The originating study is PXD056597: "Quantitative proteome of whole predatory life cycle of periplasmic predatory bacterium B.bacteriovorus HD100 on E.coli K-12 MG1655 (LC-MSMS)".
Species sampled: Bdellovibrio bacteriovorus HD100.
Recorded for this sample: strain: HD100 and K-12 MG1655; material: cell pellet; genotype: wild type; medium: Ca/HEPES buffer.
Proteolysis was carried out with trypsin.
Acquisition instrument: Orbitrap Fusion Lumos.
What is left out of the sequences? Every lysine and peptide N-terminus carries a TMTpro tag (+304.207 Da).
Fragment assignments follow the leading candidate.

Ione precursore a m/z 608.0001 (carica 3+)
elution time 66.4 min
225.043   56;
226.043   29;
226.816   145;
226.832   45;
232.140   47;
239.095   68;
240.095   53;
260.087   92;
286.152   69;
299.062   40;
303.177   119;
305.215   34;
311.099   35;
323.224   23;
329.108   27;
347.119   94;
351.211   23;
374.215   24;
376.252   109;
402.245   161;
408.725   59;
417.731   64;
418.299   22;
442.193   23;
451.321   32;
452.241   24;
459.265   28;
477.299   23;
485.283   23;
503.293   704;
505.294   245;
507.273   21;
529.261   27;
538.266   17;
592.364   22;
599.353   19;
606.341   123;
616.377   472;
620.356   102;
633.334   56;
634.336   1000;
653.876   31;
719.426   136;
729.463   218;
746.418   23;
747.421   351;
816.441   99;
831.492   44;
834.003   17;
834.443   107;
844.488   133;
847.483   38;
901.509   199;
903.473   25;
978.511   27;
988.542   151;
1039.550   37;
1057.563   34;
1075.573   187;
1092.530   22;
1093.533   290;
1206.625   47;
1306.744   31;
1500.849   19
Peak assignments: y2+ +GR (232.140); y3+ +A (303.177); y4+ +V (402.245); y5+ +T (503.293); y6+ +I (616.377); y7+ +L (729.463); y8+ +D (844.488); y9+ +G (901.509); y10+ +S (988.542); y11+ +S (1075.573); b1+ +A (376.252); b2+ +E (505.294); b3+ +E (634.336); b4+ +I (747.421); b7+ +SSG (978.511); b8+ +D (1093.533); b9+ +L (1206.625); y3-NH3+ (286.152); y5-H2O+ (485.283); y6-NH3+ (599.353); y11-H2O+ (1057.563); b5-H2O+ (816.441); b6-H2O+ (903.473); a2+ (477.299); a3+ (606.341); a4+ (719.426); int. SGD (260.087); int. SSGD (347.119); cleaved tag (305.215)
Peptide call: AEEISSGDLITVAGR (99%)
PTMs: only the fixed ones | Calculated monoisotopic mass: 1820.9804 Da | Matched intensity: 78% | Cleavages seen: 13 of 14 | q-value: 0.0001 | Protein match: Pyruvate dehydrogenase E1 component (ace, Q6MQR6) | Location: 821-835 | Species: Bdellovibrio bacteriovorus | Observed mass: 1820.978 Da | Order not shown by the fragments: G14-R15